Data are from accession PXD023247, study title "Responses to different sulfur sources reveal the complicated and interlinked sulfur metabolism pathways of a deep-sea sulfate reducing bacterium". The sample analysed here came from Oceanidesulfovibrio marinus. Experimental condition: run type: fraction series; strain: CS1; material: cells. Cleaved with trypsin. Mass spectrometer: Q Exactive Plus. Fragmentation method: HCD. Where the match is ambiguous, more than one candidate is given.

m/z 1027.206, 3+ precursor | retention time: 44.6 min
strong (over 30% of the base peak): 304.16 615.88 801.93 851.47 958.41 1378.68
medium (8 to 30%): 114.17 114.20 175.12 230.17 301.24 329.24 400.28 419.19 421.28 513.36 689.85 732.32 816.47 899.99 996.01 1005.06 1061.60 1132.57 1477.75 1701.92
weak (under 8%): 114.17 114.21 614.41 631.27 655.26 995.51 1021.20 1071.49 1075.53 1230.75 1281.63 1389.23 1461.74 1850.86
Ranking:
* (tmt)-VALTSDGK(tmt)PC(cam)DVPPLIPETPDDER, very high, 99%
Formula: C128[13C]8H221N31[15N]2O45S | Share of listed intensity explained: 91% | Cleavages seen: 16 of 23 | Protein match: Acyl-CoA thioesterase (DQK91_03165, A0A6P1ZJ13) | Protein's organism: Oceanidesulfovibrio marinus | Cleavage: one end was not made by the enzyme | Residues the ladder does not order: S5-D6, G7-K8, P9-D11, P14-L15, P17-E18, P20-D21
Assigned peaks:
mz,ion
175.12,y1
304.16,y2
419.19,y3
631.27,y5
732.32,y6
958.41,y8
1071.49,y9
1281.63,y11
1378.68,y12
689.85,y12++
1477.75,y13
1132.57,y18++
329.24,b1
400.28,b2
513.36,b3
614.41,b4
816.47,b6
1230.75,b8
615.88,b8++
801.93,b11++
1701.92,b12
851.47,b12++
899.99,b13++
1005.06,b15++
1061.60,b16++
301.24,a1
1021.20,p-H2O+++
421.28,int(PPLI)
655.26,int(PETPDD)
230.17,cleaved tag